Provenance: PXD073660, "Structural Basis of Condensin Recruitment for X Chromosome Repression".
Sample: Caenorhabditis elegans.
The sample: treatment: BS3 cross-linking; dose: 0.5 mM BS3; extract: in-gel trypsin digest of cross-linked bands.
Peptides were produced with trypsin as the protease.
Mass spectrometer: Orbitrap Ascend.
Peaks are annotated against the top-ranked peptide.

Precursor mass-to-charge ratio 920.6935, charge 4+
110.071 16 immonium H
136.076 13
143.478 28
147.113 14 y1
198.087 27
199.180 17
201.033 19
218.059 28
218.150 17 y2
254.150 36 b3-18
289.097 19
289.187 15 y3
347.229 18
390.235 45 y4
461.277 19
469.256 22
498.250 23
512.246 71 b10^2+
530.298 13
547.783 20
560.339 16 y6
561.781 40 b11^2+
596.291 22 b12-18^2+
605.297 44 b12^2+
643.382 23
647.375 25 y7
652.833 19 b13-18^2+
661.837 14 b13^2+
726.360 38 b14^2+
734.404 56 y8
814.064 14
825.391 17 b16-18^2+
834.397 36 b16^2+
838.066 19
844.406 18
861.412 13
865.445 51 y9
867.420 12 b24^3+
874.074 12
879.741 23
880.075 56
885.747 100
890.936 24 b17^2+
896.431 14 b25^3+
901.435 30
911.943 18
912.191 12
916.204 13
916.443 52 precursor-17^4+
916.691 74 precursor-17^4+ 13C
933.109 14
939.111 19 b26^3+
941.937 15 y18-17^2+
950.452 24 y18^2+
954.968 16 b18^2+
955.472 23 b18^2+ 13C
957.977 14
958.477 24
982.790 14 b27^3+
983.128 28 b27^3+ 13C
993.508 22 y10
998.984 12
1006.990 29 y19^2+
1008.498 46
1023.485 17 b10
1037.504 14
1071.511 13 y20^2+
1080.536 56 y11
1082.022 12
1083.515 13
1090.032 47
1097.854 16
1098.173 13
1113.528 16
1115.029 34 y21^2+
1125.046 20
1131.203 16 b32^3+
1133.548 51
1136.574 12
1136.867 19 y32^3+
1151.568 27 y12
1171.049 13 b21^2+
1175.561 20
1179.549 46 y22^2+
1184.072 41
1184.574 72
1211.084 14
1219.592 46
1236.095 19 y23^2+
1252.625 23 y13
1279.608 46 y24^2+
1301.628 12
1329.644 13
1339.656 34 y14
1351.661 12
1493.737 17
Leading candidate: GTIANDKGEHVSIESEIQSC(+57.02)K(+57.02)STASQMSSGITAAK
Confidence: medium
Observed mass: 3678.745 Da